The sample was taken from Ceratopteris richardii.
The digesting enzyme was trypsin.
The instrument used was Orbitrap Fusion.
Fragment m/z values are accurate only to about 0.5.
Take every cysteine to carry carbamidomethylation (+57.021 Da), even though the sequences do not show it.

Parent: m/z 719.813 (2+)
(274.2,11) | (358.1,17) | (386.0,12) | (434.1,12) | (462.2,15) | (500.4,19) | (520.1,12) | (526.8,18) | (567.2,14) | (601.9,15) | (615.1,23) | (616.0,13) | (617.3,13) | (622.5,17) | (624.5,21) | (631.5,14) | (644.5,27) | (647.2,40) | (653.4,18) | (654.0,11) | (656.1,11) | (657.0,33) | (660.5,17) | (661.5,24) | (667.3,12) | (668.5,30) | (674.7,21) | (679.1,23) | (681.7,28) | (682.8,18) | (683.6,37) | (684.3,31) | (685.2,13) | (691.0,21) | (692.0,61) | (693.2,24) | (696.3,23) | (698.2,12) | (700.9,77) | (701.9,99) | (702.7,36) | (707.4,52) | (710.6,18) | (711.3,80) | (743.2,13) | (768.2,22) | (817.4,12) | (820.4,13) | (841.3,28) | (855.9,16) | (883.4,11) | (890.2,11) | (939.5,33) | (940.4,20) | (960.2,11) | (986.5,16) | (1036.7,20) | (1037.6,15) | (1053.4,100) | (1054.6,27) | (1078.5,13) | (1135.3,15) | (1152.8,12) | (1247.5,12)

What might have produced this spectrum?
GDNVNGDAFSESAR - 99%

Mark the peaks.
462.2 → y4
696.3 → y6
939.5 → y9
1053.4 → y10
386.0 → b4
500.4 → b5
743.2 → b8
890.2 → b9
1247.5 → b13-NH3
358.1 → a4
710.6 → prec-H2O 2+
940.4 → y9 isotope